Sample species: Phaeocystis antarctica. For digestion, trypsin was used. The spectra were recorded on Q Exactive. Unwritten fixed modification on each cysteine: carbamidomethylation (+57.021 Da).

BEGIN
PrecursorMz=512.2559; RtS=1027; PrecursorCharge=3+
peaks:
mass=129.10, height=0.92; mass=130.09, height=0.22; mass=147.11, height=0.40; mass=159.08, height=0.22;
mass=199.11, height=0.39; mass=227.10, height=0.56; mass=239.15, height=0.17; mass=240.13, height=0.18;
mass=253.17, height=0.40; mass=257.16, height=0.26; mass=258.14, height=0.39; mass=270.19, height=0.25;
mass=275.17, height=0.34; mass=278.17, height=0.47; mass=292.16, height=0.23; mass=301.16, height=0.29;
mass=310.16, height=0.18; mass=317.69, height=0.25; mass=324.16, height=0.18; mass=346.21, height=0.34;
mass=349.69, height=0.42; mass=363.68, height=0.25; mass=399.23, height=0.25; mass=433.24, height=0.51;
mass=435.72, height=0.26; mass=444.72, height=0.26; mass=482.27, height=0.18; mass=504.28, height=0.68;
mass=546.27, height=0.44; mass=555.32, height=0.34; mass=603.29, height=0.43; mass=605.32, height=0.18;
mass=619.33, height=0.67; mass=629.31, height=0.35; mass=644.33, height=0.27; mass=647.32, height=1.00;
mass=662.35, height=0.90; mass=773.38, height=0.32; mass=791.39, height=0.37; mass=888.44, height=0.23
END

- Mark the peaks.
  647.32 [b5] | 129.10 [y1-H2O] | 662.35 [y7] | 504.28 [y5] | 619.33 [a5] | 227.10 [internal-PE] | 433.24 [y4] | 546.27 [b4] | 253.17 [b2-NH3] | 147.11 [y1] | 199.11 [internal-TP] | 258.14 [y2-NH3] | 791.39 [y8] | 629.31 [b5-H2O] | 275.17 [y2] | 346.21 [y3] | 773.38 [y8-H2O] | 644.33 [y7-H2O] | 257.16 [y2-H2O] | 435.72 [y9-H2O++] | 444.72 [y9++] | 270.19 [b2] | 399.23 [b3] | 363.68 [b6-H2O++] | 888.44 [y9] | 159.08 [internal-GT] | 130.09 [y1-NH3] | 482.27 [b4-CH4SO] | 324.16 [b5++] | 605.32 [y6]

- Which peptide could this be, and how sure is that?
  IREM[Oxidation]TPEGTASAQK
Conf.: very high, 99%